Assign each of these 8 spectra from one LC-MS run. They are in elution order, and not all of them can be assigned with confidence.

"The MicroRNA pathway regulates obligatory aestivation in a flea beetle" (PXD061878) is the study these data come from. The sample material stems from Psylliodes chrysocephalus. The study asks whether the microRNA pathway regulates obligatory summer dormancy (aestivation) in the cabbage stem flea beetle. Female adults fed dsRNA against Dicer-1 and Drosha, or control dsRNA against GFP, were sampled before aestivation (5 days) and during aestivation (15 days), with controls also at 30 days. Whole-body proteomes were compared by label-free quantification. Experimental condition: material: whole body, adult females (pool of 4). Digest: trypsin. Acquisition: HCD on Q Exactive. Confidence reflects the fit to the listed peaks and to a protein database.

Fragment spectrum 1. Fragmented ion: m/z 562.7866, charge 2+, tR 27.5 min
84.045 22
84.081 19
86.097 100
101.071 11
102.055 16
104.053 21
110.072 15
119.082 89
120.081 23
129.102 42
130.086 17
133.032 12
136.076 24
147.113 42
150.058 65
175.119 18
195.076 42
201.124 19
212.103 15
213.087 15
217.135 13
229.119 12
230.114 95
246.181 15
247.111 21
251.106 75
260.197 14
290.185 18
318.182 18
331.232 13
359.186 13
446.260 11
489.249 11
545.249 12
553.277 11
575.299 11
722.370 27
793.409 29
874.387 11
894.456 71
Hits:
1. TQTAFEDAIK via the M+1 peak, near certain
Mods: none | Intensity explained: 54% | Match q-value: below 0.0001 | Source protein: Glutaredoxin 3 (PSYICH_LOCUS1721, A0A9P0CLJ3) | Precursor neutral mass: 1123.559 Da (M+1 peak)
Peak assignments:
84.045 22 imm E-H2O
84.081 19 imm K-NH3
86.097 100 imm L/I
101.071 11 imm Q
102.055 16 imm E
104.053 21 unknown
110.072 15 unknown
119.082 89 unknown
120.081 23 imm F
129.102 42 y1-H2O
130.086 17 y1-NH3
133.032 12 unknown
136.076 24 unknown
147.113 42 y1
150.058 65 unknown
175.119 18 unknown
195.076 42 unknown
201.124 19 unknown
212.103 15 b2-H2O
213.087 15 b2-NH3
217.135 13 unknown
229.119 12 unknown
230.114 95 b2
246.181 15 unknown
247.111 21 unknown
251.106 75 unknown
260.197 14 y2
290.185 18 unknown
318.182 18 unknown
331.232 13 y3
359.186 13 unknown
446.260 11 y4
489.249 11 unknown
545.249 12 unknown
553.277 11 precursor-H2O++
575.299 11 y5
722.370 27 y6
793.409 29 y7
874.387 11 unknown
894.456 71 y8

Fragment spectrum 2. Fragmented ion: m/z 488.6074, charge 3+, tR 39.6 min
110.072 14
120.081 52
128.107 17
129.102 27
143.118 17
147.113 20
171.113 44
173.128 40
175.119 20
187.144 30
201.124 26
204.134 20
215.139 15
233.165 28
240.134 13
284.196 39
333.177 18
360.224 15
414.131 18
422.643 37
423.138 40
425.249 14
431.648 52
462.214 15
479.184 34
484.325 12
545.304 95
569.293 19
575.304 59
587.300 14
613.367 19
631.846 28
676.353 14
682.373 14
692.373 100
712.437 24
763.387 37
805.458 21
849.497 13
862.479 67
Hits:
1. VTLNN[+0.9840]AHVELPVR via the M+1 peak, toss-up
2. VTLN[+0.9840]NAHVELPVR via the M+1 peak, toss-up
Precursor neutral mass: 1462.800 Da (M+1 peak)
Peak assignments (first sequence):
110.072 14 imm H
120.081 52 unknown
128.107 17 unknown
129.102 27 unknown
143.118 17 unknown
147.113 20 unknown
171.113 44 unknown
173.128 40 a2
175.119 20 y1
187.144 30 unknown
201.124 26 b2
204.134 20 unknown
215.139 15 unknown
233.165 28 unknown
240.134 13 unknown
284.196 39 unknown
333.177 18 unknown
360.224 15 unknown
414.131 18 unknown
422.643 37 unknown
423.138 40 unknown
425.249 14 y7++
431.648 52 unknown
462.214 15 unknown
479.184 34 unknown
484.325 12 y4
545.304 95 unknown
569.293 19 unknown
575.304 59 y10++
587.300 14 unknown
613.367 19 y5
631.846 28 y11++
676.353 14 unknown
682.373 14 y12++
692.373 100 unknown
712.437 24 y6
763.387 37 unknown
805.458 21 unknown
849.497 13 y7
862.479 67 unknown

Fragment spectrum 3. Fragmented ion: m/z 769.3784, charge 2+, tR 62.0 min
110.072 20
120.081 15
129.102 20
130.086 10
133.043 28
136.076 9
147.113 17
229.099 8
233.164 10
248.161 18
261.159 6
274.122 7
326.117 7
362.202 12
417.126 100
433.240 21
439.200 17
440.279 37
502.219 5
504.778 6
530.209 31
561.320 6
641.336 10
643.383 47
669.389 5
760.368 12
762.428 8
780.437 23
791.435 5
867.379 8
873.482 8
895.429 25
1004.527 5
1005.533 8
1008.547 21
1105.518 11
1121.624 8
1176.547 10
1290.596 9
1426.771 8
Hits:
1. C[+39.9949]IC[+57.0215]LLDHPIANTK, likely
Precursor neutral mass: 1536.742 Da
Peak assignments:
110.072 20 imm H
120.081 15 unknown
129.102 20 y1-H2O
130.086 10 y1-NH3
133.043 28 imm C(cam)
136.076 9 unknown
147.113 17 y1
229.099 8 a2
233.164 10 unknown
248.161 18 y2
261.159 6 unknown
274.122 7 int(IC[+57.0215])
326.117 7 unknown
362.202 12 y3
417.126 100 b3
433.240 21 y4
439.200 17 unknown
440.279 37 unknown
502.219 5 a4
504.778 6 y9++
530.209 31 b4
561.320 6 y10++
641.336 10 y11++
643.383 47 y6
669.389 5 unknown
760.368 12 precursor-H2O++
762.428 8 y7-H2O
780.437 23 y7
791.435 5 unknown
867.379 8 unknown
873.482 8 unknown
895.429 25 unknown
1004.527 5 unknown
1005.533 8 unknown
1008.547 21 y9
1105.518 11 b9
1121.624 8 y10
1176.547 10 b10
1290.596 9 b11
1426.771 8 unknown

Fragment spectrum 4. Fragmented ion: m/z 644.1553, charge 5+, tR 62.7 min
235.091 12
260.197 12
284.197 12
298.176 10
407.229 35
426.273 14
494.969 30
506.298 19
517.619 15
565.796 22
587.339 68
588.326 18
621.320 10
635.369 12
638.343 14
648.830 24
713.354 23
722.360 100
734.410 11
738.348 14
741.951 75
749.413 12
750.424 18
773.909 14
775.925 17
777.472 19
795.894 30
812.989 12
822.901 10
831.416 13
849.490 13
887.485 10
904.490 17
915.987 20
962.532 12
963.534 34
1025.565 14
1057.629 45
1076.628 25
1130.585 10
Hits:
1. KGESKPQIDFPSEFAAPISKPIILDVPYK via the M+2 peak, very likely
Mods: none | Intensity explained: 57% | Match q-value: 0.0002 | Source protein: non-specific serine/threonine protein kinase (PSYICH_LOCUS4557, A0A9P0CR31) | Precursor neutral mass: 3215.740 Da (M+2 peak)
Peak assignments:
235.091 12 unknown
260.197 12 unknown
284.197 12 unknown
298.176 10 int(PIS)
407.229 35 y3
426.273 14 int(PISK)
494.969 30 y13+++
506.298 19 y4
517.619 15 unknown
565.796 22 b10++
587.339 68 unknown
588.326 18 unknown
621.320 10 y5
635.369 12 unknown
638.343 14 unknown
648.830 24 b12-H2O++
713.354 23 b13-H2O++
722.360 100 b13++
734.410 11 y6
738.348 14 unknown
741.951 75 y13++
749.413 12 unknown
750.424 18 unknown
773.909 14 unknown
775.925 17 unknown
777.472 19 y14++
795.894 30 b14++
812.989 12 y15++
822.901 10 b15-NH3++
831.416 13 b15++
849.490 13 unknown
887.485 10 unknown
904.490 17 unknown
915.987 20 unknown
962.532 12 unknown
963.534 34 unknown
1025.565 14 unknown
1057.629 45 y9
1076.628 25 unknown
1130.585 10 b10

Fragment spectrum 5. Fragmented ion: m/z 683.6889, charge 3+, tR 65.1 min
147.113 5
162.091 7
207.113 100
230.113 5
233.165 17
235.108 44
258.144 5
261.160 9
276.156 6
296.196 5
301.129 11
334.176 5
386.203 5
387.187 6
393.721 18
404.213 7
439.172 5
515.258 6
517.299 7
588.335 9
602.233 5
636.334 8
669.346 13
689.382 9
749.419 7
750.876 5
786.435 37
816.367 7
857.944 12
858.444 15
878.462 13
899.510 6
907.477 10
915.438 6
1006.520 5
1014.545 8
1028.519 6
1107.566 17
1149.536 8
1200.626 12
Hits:
1. SFVTIYHWDIPTALQEK via the M+1 peak, near certain
Mods: none | Intensity explained: 76% | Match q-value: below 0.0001 | Precursor neutral mass: 2048.045 Da (M+1 peak)
Peak assignments:
147.113 5 y1
162.091 7 unknown
207.113 100 a2
230.113 5 unknown
233.165 17 unknown
235.108 44 b2
258.144 5 y2-H2O
261.160 9 unknown
276.156 6 y2
296.196 5 unknown
301.129 11 int(YH)
334.176 5 b3
386.203 5 y3-H2O
387.187 6 y3-NH3
393.721 18 y7++
404.213 7 y3
439.172 5 int(HWD)
515.258 6 int(TIYH)
517.299 7 y4
588.335 9 y5
602.233 5 int(YHWD)
636.334 8 unknown
669.346 13 y11++
689.382 9 y6
749.419 7 unknown
750.876 5 y12++
786.435 37 y7
816.367 7 unknown
857.944 12 y14++
858.444 15 y14++ isotope
878.462 13 unknown
899.510 6 unknown
907.477 10 y15++
915.438 6 unknown
1006.520 5 unknown
1014.545 8 y9
1028.519 6 unknown
1107.566 17 unknown
1149.536 8 b9
1200.626 12 y10

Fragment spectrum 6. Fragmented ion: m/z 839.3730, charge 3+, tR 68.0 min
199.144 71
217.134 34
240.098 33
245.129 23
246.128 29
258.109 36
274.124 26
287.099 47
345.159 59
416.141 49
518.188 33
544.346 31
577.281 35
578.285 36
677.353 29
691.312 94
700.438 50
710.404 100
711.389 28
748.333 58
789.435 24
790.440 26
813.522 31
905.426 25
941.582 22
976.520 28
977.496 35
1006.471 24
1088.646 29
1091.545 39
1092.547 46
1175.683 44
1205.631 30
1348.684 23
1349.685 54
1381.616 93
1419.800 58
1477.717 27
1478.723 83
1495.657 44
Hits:
1. DGNEFC[+57.0215]IAINPDYTGHGFWSSK via the M+1 peak, very likely
Mods: carbamidomethylation on C6 | Intensity explained: 31% | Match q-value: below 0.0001 | Source protein: C-type lectin domain-containing protein (PSYICH_LOCUS6170, A0A9P0CPE7) | Precursor neutral mass: 2515.097 Da (M+1 peak)
Peak assignments:
199.144 71 unknown
217.134 34 unknown
240.098 33 unknown
245.129 23 y4-H2O++
246.128 29 unknown
258.109 36 unknown
274.124 26 unknown
287.099 47 b3
345.159 59 int(C[+57.0215]IA)
416.141 49 b4
518.188 33 unknown
544.346 31 unknown
577.281 35 unknown
578.285 36 unknown
677.353 29 unknown
691.312 94 y12++
700.438 50 unknown
710.404 100 unknown
711.389 28 unknown
748.333 58 y13++
789.435 24 unknown
790.440 26 unknown
813.522 31 unknown
905.426 25 y8
941.582 22 unknown
976.520 28 unknown
977.496 35 unknown
1006.471 24 y9
1088.646 29 unknown
1091.545 39 unknown
1092.547 46 unknown
1175.683 44 unknown
1205.631 30 unknown
1348.684 23 unknown
1349.685 54 unknown
1381.616 93 y12
1419.800 58 unknown
1477.717 27 unknown
1478.723 83 unknown
1495.657 44 y13

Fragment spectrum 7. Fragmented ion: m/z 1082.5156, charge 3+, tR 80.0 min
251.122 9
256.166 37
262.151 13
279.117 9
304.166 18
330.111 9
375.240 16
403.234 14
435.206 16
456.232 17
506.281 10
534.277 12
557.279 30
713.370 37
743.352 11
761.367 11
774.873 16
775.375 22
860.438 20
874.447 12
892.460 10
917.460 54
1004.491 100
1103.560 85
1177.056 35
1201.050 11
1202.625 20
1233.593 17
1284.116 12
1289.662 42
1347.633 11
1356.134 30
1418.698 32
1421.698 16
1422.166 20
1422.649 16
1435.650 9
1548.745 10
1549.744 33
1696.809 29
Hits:
1. VGVFMGSTIGENDQLFMESVVSGFGVTGHSR via the M+1 peak, near certain
Mods: none | Intensity explained: 89% | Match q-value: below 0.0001 | Source protein: Uncharacterized protein (PSYICH_LOCUS14928, A0A9P0GMS7) | Precursor neutral mass: 3244.525 Da (M+1 peak)
Peak assignments:
251.122 9 int(FM-CO)
256.166 37 b3
262.151 13 y2
279.117 9 int(FM)
304.166 18 int(GVF)
330.111 9 unknown
375.240 16 a4
403.234 14 b4
435.206 16 int(GVFM)
456.232 17 y4
506.281 10 a5
534.277 12 b5
557.279 30 y5
713.370 37 y7
743.352 11 unknown
761.367 11 b8-H2O
774.873 16 unknown
775.375 22 y15++
860.438 20 y8
874.447 12 b9-H2O
892.460 10 b9
917.460 54 y9
1004.491 100 y10
1103.560 85 y11
1177.056 35 y22++
1201.050 11 unknown
1202.625 20 y12
1233.593 17 y23++
1284.116 12 y24++
1289.662 42 y13
1347.633 11 y26-NH3++
1356.134 30 y26++
1418.698 32 y14
1421.698 16 unknown
1422.166 20 unknown
1422.649 16 unknown
1435.650 9 b14
1548.745 10 b15
1549.744 33 y15
1696.809 29 y16

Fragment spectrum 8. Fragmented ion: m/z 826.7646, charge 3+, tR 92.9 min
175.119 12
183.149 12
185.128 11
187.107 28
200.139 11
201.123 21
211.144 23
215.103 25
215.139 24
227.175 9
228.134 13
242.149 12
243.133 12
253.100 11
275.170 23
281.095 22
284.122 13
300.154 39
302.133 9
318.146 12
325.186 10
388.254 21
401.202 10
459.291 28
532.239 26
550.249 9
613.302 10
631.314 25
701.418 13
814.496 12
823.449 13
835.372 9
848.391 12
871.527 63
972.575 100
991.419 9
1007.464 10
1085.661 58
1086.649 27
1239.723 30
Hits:
1. DVSFTVGEGSDANIITGLEIAIQK via the M+1 peak, near certain
Mods: none | Intensity explained: 75% | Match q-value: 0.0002 | Source protein: peptidylprolyl isomerase (PSYICH_LOCUS13431, A0A9P0D420) | Precursor neutral mass: 2477.272 Da (M+1 peak)
Peak assignments:
175.119 12 unknown
183.149 12 unknown
185.128 11 int(IA)
187.107 28 a2
200.139 11 int(NI-CO)
201.123 21 int(TV)
211.144 23 unknown
215.103 25 b2
215.139 24 int(IT)
227.175 9 int(II)
228.134 13 int(NI)
242.149 12 int(IQ)
243.133 12 int(LE)
253.100 11 unknown
275.170 23 y2
281.095 22 unknown
284.122 13 b3-H2O
300.154 39 int(GLE)
302.133 9 b3
318.146 12 unknown
325.186 10 unknown
388.254 21 y3
401.202 10 int(TGLE)
459.291 28 y4
532.239 26 b5-H2O
550.249 9 b5
613.302 10 unknown
631.314 25 b6-H2O
701.418 13 y6
814.496 12 y7
823.449 13 unknown
835.372 9 b8
848.391 12 unknown
871.527 63 y8
972.575 100 y9
991.419 9 unknown
1007.464 10 unknown
1085.661 58 y10
1086.649 27 unknown
1239.723 30 unknown